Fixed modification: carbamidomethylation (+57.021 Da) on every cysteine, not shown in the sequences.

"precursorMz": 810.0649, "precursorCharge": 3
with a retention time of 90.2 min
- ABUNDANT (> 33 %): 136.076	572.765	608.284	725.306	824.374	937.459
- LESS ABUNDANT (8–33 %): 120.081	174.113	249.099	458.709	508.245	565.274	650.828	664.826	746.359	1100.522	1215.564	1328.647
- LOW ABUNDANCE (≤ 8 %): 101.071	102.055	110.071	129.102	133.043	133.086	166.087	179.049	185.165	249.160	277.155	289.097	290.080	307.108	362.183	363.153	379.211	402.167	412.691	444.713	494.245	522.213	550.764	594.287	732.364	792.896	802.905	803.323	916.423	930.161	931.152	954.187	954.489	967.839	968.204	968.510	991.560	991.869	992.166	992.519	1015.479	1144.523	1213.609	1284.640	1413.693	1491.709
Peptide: (-17.03)-QHLCGSHLVEALYLVCGERGF
Estimated confidence: 90%
Modifications: cyclisation to pyroglutamate on the N-terminus; Chemical formula: C107H162N30O31S2; Calculated monoisotopic mass: 2427.1464 Da; Share of listed intensity explained: 83%; Cleavages seen: 15 of 20; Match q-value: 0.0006; Neutral mass: 2427.173 Da
Fragment ions:
101.071  Imm-Q
102.055  Imm-E
110.071  Imm-H
120.081  Imm-F
133.043  Imm-C(cam)
136.076  Imm-Y
166.087  y1+
249.099  b2+
249.160  internal LY-CO
277.155  internal LY
362.183  b3+
363.153  y6++
379.211  y3+
402.167  b7++
412.691  y7++
458.709  b8++
522.213  b4+
550.764  y9++
565.274  y5+
572.765  b10++
608.284  b11++
664.826  b12++
725.306  y6+
746.359  b13++
802.905  b14++
803.323  b7+
824.374  y7+
937.459  y8+
1015.479  b9+
1100.522  y9+
1144.523  b10+
1213.609  y10+
1215.564  b11+
1284.640  y11+
1328.647  b12+
1413.693  y12+
1491.709  b13+

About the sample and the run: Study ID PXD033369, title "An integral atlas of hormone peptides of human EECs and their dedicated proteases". Species of origin: Homo sapiens. Human ileum-derived organoids with doxycycline-inducible NEUROG3 were differentiated into enteroendocrine cells to study prohormone processing. CRISPR-Cas9 knockouts of hormone-processing proteases (PCSK1, PCSK2, PCSK1/PCSK2, CPE, CPB1 and others) were compared with parental and wild-type sibling clones by peptidomics of intracellular lysates and stimulated secretomes, in technical triplicates. Sample details: genotype: CPE knockout. A protease was not used on the sample before the peptides were measured. Recorded on Orbitrap Exploris 480.